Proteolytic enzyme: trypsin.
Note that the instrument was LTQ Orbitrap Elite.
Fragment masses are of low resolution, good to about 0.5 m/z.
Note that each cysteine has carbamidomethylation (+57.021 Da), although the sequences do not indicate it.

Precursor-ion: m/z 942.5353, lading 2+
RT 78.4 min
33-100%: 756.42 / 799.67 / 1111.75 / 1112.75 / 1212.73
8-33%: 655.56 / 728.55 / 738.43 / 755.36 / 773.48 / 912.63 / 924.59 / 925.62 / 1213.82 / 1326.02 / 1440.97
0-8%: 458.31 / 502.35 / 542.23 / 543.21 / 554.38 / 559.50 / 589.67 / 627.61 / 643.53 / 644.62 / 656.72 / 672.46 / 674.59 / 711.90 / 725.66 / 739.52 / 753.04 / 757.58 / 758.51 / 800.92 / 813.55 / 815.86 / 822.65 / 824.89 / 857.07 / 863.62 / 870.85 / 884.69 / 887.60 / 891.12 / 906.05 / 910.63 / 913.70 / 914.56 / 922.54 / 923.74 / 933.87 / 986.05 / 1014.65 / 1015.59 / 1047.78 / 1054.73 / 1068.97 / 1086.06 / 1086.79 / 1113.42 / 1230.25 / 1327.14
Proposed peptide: IAFLNLTPSQPTVDVLR
Certainty: fairly confident, 90%
PTMs: none
Molecular formula: C86H142N22O25
Calculated monoisotopic mass: 1883.0516 Da
Precursor mass error: +2.3 ppm
Backbone bonds with an ion: 6 of 16
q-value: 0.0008
Observed mass: 1883.056 Da
Order not shown by the fragments: I1-N5, S9-Q10, P11-V13, D14-R17
Matched peaks: y4+ 502.35 | y7+ 799.67 | y9+ 1014.65 | y10+ 1111.75 | y11+ 1212.73 | y12+ 1326.02 | b5+ 559.50 | b6+ 672.46 | b7+ 773.48 | y8-NH3+ 910.63 | b6-NH3+ 655.56 | b7-NH3+ 756.42 | a6+ 644.62 | b6-NH3+ 13C 656.72 | b7-NH3+ 13C 757.58 | y10+ 13C 1112.75 | y11+ 13C 1213.82 | y12+ 13C 1327.14